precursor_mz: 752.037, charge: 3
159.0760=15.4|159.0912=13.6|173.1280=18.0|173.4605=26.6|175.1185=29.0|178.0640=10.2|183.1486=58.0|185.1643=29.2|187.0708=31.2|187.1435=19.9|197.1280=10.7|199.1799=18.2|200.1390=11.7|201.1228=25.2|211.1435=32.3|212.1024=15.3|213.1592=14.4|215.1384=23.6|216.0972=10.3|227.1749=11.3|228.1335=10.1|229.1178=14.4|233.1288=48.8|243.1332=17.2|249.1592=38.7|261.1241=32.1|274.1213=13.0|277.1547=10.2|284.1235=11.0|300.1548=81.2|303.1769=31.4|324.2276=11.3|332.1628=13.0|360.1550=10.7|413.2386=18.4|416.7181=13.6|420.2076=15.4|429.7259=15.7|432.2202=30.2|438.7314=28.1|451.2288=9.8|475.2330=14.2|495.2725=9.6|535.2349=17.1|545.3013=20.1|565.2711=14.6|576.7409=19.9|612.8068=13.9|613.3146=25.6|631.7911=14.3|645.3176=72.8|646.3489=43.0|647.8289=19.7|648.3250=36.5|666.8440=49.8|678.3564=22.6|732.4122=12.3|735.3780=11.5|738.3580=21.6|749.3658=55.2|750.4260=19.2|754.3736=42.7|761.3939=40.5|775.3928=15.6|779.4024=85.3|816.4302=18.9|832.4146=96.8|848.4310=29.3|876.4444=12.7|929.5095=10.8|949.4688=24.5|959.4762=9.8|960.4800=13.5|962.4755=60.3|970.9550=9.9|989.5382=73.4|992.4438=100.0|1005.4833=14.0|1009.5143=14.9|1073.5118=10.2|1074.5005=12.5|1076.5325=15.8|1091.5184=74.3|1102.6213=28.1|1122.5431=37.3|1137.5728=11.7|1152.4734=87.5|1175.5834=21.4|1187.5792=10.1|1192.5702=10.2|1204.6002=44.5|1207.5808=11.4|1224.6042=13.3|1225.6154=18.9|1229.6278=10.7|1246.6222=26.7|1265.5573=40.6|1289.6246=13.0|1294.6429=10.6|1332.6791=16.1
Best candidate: ALEHNLTPILC(+57.02)C(+57.02)GE(+14.02)SLEQR
How sure: very weak, 30%
Close rivals: ALEHNLTPILC(+57.02)C(+57.02)GESLE(+14.02)QR [very weak, 10%]
Assignments (best match): 992.4438 [y8], 832.4146 [y7], 1152.4734 [y9], 779.4024 [b7], 989.5382 [b9], 1265.5573 [y10], 761.3939 [b7-H2O], 303.1769 [y2], 432.2202 [y3], 175.1185 [y1], 438.7314 [b8^2], 1102.6213 [b10], 678.3564 [b6], 545.3013 [y4], 576.7409 [y9^2], 429.7259 [b8-H2O^2], 775.3928 [y6], 565.2711 [b5], 324.2276 [internal PIL], 451.2288 [b4], 495.2725 [b9^2]

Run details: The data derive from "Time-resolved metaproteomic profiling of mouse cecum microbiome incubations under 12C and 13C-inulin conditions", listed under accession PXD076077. Digestion enzyme: trypsin. Precursors were fragmented using HCD; instrument: Orbitrap Fusion.